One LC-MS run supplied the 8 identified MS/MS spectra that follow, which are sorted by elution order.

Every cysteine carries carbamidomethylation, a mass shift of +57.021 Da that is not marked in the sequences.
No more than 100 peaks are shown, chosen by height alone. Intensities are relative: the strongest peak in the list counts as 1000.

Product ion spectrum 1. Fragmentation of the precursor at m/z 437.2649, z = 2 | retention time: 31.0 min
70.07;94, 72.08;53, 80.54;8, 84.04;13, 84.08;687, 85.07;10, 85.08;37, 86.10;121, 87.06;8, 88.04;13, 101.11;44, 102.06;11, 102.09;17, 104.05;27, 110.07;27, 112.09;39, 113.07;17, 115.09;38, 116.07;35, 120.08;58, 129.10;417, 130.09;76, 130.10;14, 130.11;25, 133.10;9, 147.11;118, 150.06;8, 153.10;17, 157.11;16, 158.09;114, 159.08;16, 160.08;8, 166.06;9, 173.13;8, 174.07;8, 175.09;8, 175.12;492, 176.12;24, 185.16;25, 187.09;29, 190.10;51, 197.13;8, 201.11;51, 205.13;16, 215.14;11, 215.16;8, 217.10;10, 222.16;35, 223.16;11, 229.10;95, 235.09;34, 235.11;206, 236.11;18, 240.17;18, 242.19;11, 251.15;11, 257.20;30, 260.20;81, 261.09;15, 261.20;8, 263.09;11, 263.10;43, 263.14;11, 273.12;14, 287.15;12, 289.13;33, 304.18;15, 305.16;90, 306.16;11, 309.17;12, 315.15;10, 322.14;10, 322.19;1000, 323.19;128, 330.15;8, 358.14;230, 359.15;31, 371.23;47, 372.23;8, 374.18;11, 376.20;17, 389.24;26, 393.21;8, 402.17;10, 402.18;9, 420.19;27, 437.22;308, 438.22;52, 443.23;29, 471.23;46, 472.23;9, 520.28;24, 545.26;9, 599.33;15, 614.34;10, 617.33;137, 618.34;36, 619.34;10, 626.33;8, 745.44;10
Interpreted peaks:
147.11  y1+ +K
260.20  y2+ +I
389.24  y3+ +E
520.28  y4+ +M
617.33  y5+ +P
309.17  y5++
745.44  y6+ +K
257.20  b2+ +KK
614.34  b5+ +PME
129.10  y1-H2O+
130.09  y1-NH3+
242.19  y2-H2O+
371.23  y3-H2O+
599.33  y5-H2O+
240.17  b2-NH3+
101.11  a1+
70.07  imm P
84.04  imm E-H2O
84.08  imm K-NH3
86.10  imm L/I
102.06  imm E
104.05  imm M
85.08  imm K-NH3 13C
130.11  y1-H2O+ 13C
261.20  y2+ 13C
372.23  y3-H2O+ 13C
618.34  y5+ 13C
619.34  y5+ 13C2
Top hit: KKPMEIK [0.99]
Monoisotopic mass: 872.5154 Da | Bond coverage: 6 of 6 | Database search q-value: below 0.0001

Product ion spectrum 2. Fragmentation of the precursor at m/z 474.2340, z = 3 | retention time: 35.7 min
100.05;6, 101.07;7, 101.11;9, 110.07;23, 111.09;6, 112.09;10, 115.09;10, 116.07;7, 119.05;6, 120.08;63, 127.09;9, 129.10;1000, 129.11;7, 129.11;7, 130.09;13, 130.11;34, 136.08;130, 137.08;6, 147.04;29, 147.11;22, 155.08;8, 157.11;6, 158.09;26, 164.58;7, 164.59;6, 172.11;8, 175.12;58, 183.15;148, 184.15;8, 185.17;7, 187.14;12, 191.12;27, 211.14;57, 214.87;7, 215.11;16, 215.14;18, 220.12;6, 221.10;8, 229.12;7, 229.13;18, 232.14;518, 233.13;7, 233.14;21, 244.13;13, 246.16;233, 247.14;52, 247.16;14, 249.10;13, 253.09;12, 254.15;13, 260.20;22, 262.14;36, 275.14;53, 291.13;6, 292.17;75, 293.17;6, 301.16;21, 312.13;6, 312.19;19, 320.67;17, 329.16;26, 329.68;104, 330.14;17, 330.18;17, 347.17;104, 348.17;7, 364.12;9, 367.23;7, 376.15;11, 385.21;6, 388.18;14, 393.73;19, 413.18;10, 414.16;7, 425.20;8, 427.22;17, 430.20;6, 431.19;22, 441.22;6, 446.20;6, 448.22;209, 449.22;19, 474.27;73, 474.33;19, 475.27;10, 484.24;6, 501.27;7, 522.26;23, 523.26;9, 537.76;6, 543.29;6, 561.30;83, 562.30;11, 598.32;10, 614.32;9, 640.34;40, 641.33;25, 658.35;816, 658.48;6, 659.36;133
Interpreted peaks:
147.11  y1+ +K
262.14  y2+ +D
425.20  y3+ +Y
522.26  y4+ +P
537.76  y9++
347.17  b3+ +AFQ
484.24  b4+ +H
129.10  y1-H2O+
130.09  y1-NH3+
244.13  y2-H2O+
329.16  b3-H2O+
330.14  b3-NH3+
291.13  b5-H2O++
441.22  b8-H2O++
191.12  a2+
101.07  imm Q
101.11  imm K
110.07  imm H
120.08  imm F
136.08  imm Y
137.08  imm Y 13C
348.17  b3+ 13C
523.26  y4+ 13C
Top hit: AFQHDATKPYDK [0.90]
Monoisotopic mass: 1419.6783 Da | Bond coverage: 6 of 11 | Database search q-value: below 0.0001

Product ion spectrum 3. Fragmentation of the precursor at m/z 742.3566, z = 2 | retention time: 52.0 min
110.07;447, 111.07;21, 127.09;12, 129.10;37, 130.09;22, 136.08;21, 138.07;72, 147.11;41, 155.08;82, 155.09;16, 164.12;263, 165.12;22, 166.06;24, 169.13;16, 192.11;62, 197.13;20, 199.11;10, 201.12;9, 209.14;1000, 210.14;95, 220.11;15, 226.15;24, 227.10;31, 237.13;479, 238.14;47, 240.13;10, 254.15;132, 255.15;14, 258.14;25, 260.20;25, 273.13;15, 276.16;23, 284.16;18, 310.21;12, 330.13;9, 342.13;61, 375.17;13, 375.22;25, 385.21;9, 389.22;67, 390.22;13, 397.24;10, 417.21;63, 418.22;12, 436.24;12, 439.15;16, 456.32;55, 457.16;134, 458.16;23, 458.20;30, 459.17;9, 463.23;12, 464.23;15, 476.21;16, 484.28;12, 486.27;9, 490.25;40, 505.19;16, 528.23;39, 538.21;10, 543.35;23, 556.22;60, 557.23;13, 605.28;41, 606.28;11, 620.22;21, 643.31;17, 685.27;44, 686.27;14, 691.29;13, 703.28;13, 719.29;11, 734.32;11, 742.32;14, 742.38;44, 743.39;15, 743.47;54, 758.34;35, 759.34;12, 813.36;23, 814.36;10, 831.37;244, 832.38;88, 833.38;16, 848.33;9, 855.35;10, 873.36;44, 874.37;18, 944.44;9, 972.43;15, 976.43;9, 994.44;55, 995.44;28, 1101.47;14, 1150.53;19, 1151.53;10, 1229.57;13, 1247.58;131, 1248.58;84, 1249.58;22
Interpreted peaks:
147.11  y1+ +K
276.16  y2+ +E
375.22  y3+ +V
490.25  y4+ +D
605.28  y5+ +D
734.32  y6+ +E
831.37  y7+ +P
994.44  y8+ +Y
1150.53  y10+ +GV
1247.58  y11+ +P
237.13  b2+ +HV
129.10  y1-H2O+
130.09  y1-NH3+
258.14  y2-H2O+
813.36  y7-H2O+
976.43  y8-H2O+
1229.57  y11-H2O+
209.14  a2+
127.09  PG-CO internal
155.08  PG internal
169.13  VP-CO internal
197.13  VP internal
199.11  PE-CO internal
227.10  PE internal
254.15  VPG internal
330.13  DDV internal
342.13  PED internal
417.21  PGVY internal
457.16  PEDD internal
459.17  EDDV internal
505.19  YPED internal
556.22  PEDDV internal
643.31  PGVYPE internal
685.27  PEDDVE internal
110.07  imm H
136.08  imm Y
111.07  imm H 13C
210.14  a2+ 13C
238.14  b2+ 13C
255.15  VPG internal 13C
418.22  PGVY internal 13C
458.16  PEDD internal 13C
557.23  PEDDV internal 13C
606.28  y5+ 13C
686.27  PEDDVE internal 13C
814.36  y7-H2O+ 13C
832.38  y7+ 13C
833.38  y7+ 13C2
995.44  y8+ 13C
1151.53  y10+ 13C
1248.58  y11+ 13C
1249.58  y11+ 13C2
Top hit: HVPGVYPEDDVEK [0.99]
Monoisotopic mass: 1482.6991 Da | Bond coverage: 10 of 12 | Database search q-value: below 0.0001

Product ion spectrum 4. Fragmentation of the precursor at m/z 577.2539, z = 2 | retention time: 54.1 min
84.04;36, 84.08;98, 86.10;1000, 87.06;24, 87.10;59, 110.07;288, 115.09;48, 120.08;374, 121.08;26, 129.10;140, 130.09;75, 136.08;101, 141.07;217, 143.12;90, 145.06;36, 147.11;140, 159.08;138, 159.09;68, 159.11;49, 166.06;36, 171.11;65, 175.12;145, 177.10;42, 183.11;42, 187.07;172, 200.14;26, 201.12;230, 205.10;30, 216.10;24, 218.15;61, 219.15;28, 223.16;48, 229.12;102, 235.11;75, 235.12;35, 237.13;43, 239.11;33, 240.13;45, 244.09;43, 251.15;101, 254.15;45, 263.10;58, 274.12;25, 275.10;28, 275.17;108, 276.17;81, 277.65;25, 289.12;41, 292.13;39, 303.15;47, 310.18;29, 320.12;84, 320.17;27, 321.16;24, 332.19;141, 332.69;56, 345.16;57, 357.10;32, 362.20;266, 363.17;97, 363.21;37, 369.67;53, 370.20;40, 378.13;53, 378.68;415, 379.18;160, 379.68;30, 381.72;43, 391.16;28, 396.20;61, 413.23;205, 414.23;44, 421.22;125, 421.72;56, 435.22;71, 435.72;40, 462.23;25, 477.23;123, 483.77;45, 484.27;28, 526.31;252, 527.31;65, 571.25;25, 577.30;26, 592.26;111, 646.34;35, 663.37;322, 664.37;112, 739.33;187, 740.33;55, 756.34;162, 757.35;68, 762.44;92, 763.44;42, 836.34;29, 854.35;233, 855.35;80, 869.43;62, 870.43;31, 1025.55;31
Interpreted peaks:
147.11  y1+ +K
218.15  y2+ +A
275.17  y3+ +G
362.20  y4+ +S
477.23  y5+ +D
592.26  y6+ +D
739.33  y7+ +F
854.35  y8+ +D
187.07  b2+ +AD
129.10  y1-H2O+
130.09  y1-NH3+
200.14  y2-H2O+
201.12  y2-NH3+
836.34  y8-H2O+
159.08  a2+
216.10  SGA internal
378.13  DFD internal
84.08  imm K-NH3
86.10  imm L/I
120.08  imm F
87.10  imm L/I 13C
121.08  imm F 13C
363.21  y4+ 13C
740.33  y7+ 13C
855.35  y8+ 13C
Top hit: ADIDFDDSGAK [0.99]
Monoisotopic mass: 1152.4935 Da | Bond coverage: 9 of 10 | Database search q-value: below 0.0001

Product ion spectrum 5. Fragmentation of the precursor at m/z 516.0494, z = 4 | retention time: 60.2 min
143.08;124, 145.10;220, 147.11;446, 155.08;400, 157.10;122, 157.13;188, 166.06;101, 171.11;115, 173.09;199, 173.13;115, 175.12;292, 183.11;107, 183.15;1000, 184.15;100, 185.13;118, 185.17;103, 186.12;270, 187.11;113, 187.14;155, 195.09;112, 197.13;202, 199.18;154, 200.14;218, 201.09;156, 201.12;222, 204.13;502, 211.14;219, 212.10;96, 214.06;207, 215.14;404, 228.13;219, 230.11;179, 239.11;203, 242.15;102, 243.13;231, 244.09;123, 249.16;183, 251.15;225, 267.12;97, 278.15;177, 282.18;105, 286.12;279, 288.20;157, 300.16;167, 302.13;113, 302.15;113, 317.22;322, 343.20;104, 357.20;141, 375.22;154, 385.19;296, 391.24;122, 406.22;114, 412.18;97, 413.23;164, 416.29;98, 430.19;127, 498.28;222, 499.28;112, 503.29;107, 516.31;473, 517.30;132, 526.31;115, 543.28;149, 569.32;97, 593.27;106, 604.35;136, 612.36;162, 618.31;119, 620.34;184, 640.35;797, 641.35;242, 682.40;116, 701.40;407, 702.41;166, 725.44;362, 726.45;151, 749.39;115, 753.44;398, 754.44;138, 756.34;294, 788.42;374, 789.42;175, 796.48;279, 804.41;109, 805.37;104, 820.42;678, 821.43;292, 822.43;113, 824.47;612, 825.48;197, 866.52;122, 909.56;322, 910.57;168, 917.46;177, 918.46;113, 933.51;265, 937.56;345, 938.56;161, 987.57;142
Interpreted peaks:
147.11  y1+ +K
204.13  y2+ +G
317.22  y3+ +I
416.29  y4+ +V
604.35  y6+ +GM
701.40  y7+ +P
987.57  y10+ +TGK
143.08  b2+ +AA
413.23  b4+ +NR
526.31  b5+ +I
640.35  b6+ +N
753.44  b7+ +I
824.47  b8+ +A
937.56  b9+ +I
186.12  y2-H2O+
187.11  y2-NH3+
239.11  b3-H2O+
612.36  a6+
725.44  a7+
796.48  a8+
909.56  a9+
286.12  PGM internal
385.19  PGMV internal
498.28  NRIN internal
499.28  NRIN internal 13C
641.35  b6+ 13C
702.41  y7+ 13C
726.45  a7+ 13C
754.44  b7+ 13C
825.48  b8+ 13C
910.57  a9+ 13C
938.56  b9+ 13C
Top hit: AANRINIAIHTGKPGMVIGK [0.99]
Monoisotopic mass: 2060.1677 Da | Bond coverage: 14 of 19 | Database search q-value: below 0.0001
Probably co-isolated: IEGIDQLDK/2 at m/z 515.77, with b2+ 243.13, b3+ 300.16, y3+ 375.22, y4+ 503.29, y5+ 618.31, y7+ 788.42, y8+ 917.46

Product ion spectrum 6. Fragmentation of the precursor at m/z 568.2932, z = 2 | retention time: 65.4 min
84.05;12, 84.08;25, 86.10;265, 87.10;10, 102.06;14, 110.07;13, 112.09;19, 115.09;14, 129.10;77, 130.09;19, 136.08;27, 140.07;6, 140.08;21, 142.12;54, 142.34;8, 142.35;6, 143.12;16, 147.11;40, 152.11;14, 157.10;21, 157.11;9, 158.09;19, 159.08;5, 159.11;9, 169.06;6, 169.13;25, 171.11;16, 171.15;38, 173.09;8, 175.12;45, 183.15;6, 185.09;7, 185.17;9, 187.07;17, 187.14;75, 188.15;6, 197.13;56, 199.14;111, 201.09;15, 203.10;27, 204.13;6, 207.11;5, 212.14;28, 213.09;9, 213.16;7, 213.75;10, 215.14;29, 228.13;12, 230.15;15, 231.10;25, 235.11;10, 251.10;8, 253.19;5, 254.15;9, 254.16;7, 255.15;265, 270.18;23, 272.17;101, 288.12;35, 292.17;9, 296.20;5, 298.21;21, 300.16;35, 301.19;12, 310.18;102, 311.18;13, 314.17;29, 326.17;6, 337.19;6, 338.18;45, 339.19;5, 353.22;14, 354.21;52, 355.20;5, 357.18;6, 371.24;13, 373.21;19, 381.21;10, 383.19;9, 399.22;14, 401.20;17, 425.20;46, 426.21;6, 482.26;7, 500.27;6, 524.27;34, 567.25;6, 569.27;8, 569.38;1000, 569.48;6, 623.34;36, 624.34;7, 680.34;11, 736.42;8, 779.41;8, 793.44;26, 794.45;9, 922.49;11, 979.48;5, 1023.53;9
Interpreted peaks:
175.12  y1+ +R
338.18  y2+ +Y
680.34  y5+ +IND
779.41  y6+ +V
979.48  y8+ +AE
157.10  b2+ +GV
228.13  b3+ +A
357.18  b4+ +E
157.11  y1-H2O+
158.09  y1-NH3+
129.10  a2+
300.16  VAE internal
399.22  VAEV internal
84.05  imm E-H2O
86.10  imm L/I
102.06  imm E
112.09  imm R-NH3
136.08  imm Y
87.10  imm L/I 13C
339.19  y2+ 13C
Top hit: GVAEVINDYR [0.95]
Monoisotopic mass: 1134.5669 Da | Bond coverage: 6 of 9 | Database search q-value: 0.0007

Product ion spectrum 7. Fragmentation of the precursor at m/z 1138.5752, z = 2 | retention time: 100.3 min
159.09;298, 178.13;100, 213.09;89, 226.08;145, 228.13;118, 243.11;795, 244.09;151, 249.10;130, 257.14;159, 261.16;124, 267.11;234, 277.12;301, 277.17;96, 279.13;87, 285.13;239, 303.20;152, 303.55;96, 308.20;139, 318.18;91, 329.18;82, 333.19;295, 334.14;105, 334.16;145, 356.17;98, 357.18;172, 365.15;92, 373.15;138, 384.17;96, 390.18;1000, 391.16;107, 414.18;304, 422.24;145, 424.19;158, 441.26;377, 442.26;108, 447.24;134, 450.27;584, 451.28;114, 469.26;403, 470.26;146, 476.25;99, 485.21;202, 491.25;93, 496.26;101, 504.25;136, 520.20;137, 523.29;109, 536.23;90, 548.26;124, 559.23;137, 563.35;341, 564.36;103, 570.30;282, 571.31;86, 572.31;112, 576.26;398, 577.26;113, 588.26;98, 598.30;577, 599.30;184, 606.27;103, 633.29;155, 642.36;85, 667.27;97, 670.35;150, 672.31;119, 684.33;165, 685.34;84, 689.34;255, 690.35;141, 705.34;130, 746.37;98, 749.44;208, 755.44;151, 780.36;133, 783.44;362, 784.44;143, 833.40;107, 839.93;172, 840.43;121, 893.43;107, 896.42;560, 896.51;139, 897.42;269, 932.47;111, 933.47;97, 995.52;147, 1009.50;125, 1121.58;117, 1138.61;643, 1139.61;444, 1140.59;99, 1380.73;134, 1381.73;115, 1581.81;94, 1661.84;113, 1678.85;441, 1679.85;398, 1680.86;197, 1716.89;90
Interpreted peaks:
333.19  y2+ +WK
496.26  y3+ +Y
684.33  y5+ +ST
896.42  y7+ +PD
1009.50  y8+ +L
1581.81  y13+
1678.85  y14+ +P
839.93  y14++
469.26  b4+
598.30  b5+ +E
1380.73  b12+
1661.84  b15-H2O+
441.26  a4+
570.30  a5+
308.20  PPI internal
329.18  INT internal
356.17  AFH internal
414.18  FHE internal
422.24  PPIN internal
476.25  INTF internal
485.21  AFHE internal
523.29  PPINT internal
670.35  PPINTF internal
159.09  imm W
442.26  a4+ 13C
470.26  b4+ 13C
571.31  a5+ 13C
599.30  b5+ 13C
685.34  y5+ 13C
840.43  y14++ 13C
897.42  y7+ 13C
1381.73  b12+ 13C
1679.85  y14+ 13C
1680.86  y14+ 13C2
Top hit: IAFHEPPINTFLPDSTYWK [0.99]
Monoisotopic mass: 2275.1314 Da | Bond coverage: 8 of 18 | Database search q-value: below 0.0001
Probably co-isolated: MGGNTVTVQNLEVVQVDTENK/2 at m/z 1138.07, with y2+ 261.16, y4+ 491.25, y5+ 606.27, y7+ 833.40, y8+ 932.47

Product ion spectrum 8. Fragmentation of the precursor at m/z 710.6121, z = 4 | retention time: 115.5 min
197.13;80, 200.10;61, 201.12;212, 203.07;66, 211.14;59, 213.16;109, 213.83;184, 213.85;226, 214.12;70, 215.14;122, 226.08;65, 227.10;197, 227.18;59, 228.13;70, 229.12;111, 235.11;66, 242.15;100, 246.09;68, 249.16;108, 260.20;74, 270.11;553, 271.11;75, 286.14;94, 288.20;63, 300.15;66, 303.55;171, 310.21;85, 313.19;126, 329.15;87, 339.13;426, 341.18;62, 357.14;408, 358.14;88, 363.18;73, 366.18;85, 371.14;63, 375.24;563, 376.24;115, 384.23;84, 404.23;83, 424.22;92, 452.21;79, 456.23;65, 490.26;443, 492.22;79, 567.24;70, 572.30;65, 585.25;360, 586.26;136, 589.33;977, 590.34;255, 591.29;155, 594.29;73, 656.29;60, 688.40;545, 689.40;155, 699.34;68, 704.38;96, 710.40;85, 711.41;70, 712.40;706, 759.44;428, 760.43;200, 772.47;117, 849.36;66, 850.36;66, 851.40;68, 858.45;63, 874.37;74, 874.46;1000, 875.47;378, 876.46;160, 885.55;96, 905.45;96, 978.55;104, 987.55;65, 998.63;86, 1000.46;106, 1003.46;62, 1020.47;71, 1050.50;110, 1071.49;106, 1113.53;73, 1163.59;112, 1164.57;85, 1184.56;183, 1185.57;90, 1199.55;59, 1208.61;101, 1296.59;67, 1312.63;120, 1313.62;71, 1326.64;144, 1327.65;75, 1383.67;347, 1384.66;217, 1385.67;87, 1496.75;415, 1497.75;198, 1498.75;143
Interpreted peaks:
288.20  y2+ +LR
375.24  y3+ +S
490.26  y4+ +D
589.33  y5+ +V
688.40  y6+ +V
759.44  y7+ +A
874.46  y8+ +D
987.55  y9+ +I
313.19  b3+ +ALQ
384.23  b4+ +A
1050.50  b9+
1163.59  b10+ +L
1326.64  b11+ +Y
1383.67  b12+ +G
1496.75  b13+ +I
572.30  y5-NH3+
270.11  PGD internal
286.14  DAV internal
300.15  IDA internal
357.14  PGDS internal
366.18  IDH internal
585.25  PGDSID internal
271.11  PGD internal 13C
358.14  PGDS internal 13C
376.24  y3+ 13C
586.26  PGDSID internal 13C
590.34  y5+ 13C
689.40  y6+ 13C
760.43  y7+ 13C
875.47  y8+ 13C
876.46  y8+ 13C2
1327.65  b11+ 13C
1384.66  b12+ 13C
1385.67  b12+ 13C2
1497.75  b13+ 13C
1498.75  b13+ 13C2
Top hit: ALQAWDIDHLYGIPGDSIDAVVDSLR [0.99]
Monoisotopic mass: 2838.4188 Da | Bond coverage: 15 of 25 | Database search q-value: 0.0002

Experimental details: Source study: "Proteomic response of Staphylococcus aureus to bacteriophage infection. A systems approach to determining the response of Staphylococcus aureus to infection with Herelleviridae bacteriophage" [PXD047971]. Sample: Staphylococcus aureus. Cells were lysed with lysostaphin and deoxycholate, reduced with TCEP, alkylated with chloroacetamide, precipitated with chloroform-methanol, digested with trypsin and desalted on C18. Analysis was by nanoLC reversed-phase C18 on a Q Exactive HF-X with nano-ESI. Recorded for this sample: strain: SA191REV (sequence type 239); material: cells; medium: LB. Protease used: trypsin.